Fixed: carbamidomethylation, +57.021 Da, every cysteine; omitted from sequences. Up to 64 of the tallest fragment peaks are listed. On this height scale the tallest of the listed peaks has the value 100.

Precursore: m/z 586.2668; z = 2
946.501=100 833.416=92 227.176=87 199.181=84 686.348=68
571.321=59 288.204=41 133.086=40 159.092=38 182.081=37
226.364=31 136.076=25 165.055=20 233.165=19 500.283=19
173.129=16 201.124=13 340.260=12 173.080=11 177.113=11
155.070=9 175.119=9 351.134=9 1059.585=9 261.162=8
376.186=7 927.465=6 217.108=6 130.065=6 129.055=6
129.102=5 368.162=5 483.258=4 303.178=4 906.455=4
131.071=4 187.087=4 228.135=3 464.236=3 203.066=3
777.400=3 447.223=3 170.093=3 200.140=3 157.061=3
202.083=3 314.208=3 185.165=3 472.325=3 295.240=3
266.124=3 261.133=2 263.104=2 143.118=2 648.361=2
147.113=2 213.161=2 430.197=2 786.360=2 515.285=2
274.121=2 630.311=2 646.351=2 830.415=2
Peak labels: 182.081: y1 +Y | 368.162: y2 +W | 201.124: b2 +SL | 314.208: b3 +L | 515.285: b5 +NS | 630.311: b6 +D | 786.360: b8-H2O | 173.129: a2 | 136.076: Y immonium | 159.092: W immonium
Candidate: SLLNSDSSWY (confidence 0.90)
Mods: none; Monoisotopic mass: 1170.5193 Da; Backbone bonds with an ion: 6 of 9; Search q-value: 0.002; Specificity: one end was not made by the enzyme; Residues the ladder does not order: S1-L2, N4-S5

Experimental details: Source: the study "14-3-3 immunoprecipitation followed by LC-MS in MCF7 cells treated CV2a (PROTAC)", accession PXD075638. organism=Homo sapiens. Sample conditions: strain: MCF7; material: cells; extract: pan-14-3-3 immunoprecipitation. Proteolysis was carried out with trypsin. Run on Orbitrap Exploris 480, fragmented with HCD.